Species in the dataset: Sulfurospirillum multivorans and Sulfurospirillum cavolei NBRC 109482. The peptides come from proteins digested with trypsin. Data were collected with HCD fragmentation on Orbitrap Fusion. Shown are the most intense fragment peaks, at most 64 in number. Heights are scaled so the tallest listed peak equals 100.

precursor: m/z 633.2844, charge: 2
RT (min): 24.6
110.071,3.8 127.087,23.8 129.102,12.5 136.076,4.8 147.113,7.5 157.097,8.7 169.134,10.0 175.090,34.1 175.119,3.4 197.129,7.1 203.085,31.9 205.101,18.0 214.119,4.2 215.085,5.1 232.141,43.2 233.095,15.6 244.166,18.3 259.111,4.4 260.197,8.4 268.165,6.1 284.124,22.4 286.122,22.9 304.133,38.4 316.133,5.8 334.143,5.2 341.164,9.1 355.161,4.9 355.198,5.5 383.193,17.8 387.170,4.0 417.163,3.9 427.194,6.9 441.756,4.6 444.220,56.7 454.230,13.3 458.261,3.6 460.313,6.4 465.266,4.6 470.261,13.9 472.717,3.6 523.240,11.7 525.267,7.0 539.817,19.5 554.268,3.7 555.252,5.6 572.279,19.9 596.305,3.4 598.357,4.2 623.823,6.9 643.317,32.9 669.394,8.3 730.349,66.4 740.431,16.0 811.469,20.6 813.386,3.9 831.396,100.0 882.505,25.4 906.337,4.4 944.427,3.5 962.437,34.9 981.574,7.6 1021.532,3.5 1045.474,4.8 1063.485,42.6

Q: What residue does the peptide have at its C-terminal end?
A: Arginine (R)

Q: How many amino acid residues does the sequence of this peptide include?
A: 12 amino acid residues.

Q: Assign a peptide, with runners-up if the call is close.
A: AMTMTSAQPDGR (prob. 0.99)

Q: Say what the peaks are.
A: 175.090 (a2); 175.119 (y1); 203.085 (b2); 205.101 (int MT-CO); 215.085 (int MT-H2O); 232.141 (y2); 233.095 (int MT); 286.122 (b3-H2O); 304.133 (b3); 316.133 (int TMT-H2O); 334.143 (int TMT); 417.163 (b4-H2O); 427.194 (y4-NH3); 444.220 (y4); 472.717 (y9-H2O^2); 523.240 (y10-H2O^2); 554.268 (y5-H2O); 555.252 (y5-NH3); 572.279 (y5); 643.317 (y6); 730.349 (y7); 813.386 (y8-H2O); 831.396 (y8); 944.427 (y9-H2O); 962.437 (y9); 1045.474 (y10-H2O); 1063.485 (y10)